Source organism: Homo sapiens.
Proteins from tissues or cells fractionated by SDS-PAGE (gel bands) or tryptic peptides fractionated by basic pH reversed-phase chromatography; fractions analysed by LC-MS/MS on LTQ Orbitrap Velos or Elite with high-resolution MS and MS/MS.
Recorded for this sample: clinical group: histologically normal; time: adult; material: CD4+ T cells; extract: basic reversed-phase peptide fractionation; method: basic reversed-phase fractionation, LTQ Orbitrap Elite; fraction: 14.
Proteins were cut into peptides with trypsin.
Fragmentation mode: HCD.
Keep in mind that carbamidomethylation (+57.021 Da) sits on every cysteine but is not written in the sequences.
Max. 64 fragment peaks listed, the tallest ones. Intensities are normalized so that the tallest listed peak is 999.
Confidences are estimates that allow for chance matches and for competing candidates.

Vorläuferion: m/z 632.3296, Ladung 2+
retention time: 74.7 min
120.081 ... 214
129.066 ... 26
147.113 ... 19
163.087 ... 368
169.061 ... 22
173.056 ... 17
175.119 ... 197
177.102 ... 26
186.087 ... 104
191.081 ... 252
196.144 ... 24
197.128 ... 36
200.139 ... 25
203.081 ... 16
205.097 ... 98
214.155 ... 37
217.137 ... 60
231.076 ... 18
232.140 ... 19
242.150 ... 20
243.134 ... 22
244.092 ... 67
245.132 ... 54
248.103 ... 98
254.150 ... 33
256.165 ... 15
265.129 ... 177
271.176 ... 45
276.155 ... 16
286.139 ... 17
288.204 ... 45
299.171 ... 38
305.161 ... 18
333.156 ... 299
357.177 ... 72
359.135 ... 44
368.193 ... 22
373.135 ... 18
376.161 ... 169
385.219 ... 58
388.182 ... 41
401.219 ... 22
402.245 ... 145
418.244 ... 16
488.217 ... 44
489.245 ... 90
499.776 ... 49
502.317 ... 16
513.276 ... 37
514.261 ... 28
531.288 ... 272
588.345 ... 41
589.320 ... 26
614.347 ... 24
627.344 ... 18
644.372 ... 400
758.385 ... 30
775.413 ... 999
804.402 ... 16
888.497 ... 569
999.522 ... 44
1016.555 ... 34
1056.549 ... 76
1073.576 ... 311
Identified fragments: 175.119 is y1 +R; 288.204 is y2 +L; 402.245 is y3 +N; 531.288 is y4 +E; 644.372 is y5 +I; 775.413 is y6 +M; 888.497 is y7 +I; 1016.555 is y8 +Q; 1073.576 is y9 +G; 191.081 is b1 +[+43.0058]-F; 248.103 is b2 +G; 376.161 is b3 +Q; 489.245 is b4 +I; 271.176 is y2-NH3; 385.219 is y3-NH3; 513.276 is y4-H2O; 514.261 is y4-NH3; 627.344 is y5-NH3; 758.385 is y6-NH3; 999.522 is y8-NH3; 499.776 is y8-H2O 2+; 1056.549 is y9-NH3; 359.135 is b3-NH3; 163.087 is a1; 186.087 is int GQ; 214.155 is int QI-CO; 217.137 is int IM-CO; 242.150 is int QI; 243.134 is int IE; 244.092 is int EN; 245.132 is int IM; 299.171 is int GQI; 357.177 is int IEN; 488.217 is int MIEN; 120.081 is Imm-F
Candidate sequences: {"[+43.0058]-FGQIMIENLR": "99%"}
Chemical formula: C55H90N16O16S | Precursor mass error: +0.4 ppm | Matched intensity: 81% | Bond coverage: 9 of 9 | Protein's organism: Homo sapiens | Measured neutral mass: 1262.645 Da | Order not fixed by the main ion series: none